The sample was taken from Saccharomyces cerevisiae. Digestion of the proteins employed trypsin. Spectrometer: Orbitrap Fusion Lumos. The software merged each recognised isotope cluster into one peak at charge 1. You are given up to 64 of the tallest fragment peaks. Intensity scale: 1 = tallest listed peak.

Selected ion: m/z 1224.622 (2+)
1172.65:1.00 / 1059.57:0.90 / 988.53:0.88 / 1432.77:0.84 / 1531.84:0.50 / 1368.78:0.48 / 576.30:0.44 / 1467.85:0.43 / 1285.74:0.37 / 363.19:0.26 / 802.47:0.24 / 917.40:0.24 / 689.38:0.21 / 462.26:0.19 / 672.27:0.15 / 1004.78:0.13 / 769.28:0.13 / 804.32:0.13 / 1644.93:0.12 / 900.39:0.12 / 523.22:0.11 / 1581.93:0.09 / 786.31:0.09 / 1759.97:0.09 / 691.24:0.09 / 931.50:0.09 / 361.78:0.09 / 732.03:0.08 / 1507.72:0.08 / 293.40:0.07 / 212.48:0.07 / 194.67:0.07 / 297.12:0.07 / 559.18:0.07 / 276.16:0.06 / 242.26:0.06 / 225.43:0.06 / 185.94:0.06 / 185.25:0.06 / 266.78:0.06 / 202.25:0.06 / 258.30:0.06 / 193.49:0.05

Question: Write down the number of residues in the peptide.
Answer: 23 residues long.

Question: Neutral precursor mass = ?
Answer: 2447.229 Da. Working: subtract the proton mass 1.00728 from the m/z, then multiply by 2.

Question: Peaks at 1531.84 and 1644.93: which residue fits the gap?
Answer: The distance between the peaks is 113.09, which fits the residue mass of leucine or isoleucine (L/I), 113.08.

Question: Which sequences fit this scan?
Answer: IDMGDGTNLVM(ox)ILAGELLNVSEK (secure, 99%)

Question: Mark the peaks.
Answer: 276.16 is y2, 363.19 is y3, 462.26 is y4, 576.30 is y5, 672.27 is b7-H2O, 689.38 is y6, 786.31 is b8-H2O, 802.47 is y7, 804.32 is b8, 917.40 is b9, 931.50 is y8, 988.53 is y9, 1059.57 is y10, 1172.65 is y11, 1285.74 is y12, 1368.78 is y13-CH4SO, 1432.77 is y13, 1467.85 is y14-CH4SO, 1531.84 is y14, 1644.93 is y15

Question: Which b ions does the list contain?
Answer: b8 and b9.

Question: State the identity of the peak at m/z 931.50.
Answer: m/z 931.50 is assigned as y8, that is, the last 8 residues (ELLNVSEK), charge 1+.

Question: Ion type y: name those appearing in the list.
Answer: y2, y3, y4, y5, y6, y7, y8, y9, y10, y11, y12, y13, y14 and y15.

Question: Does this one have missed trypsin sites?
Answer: Missed cleavages: none.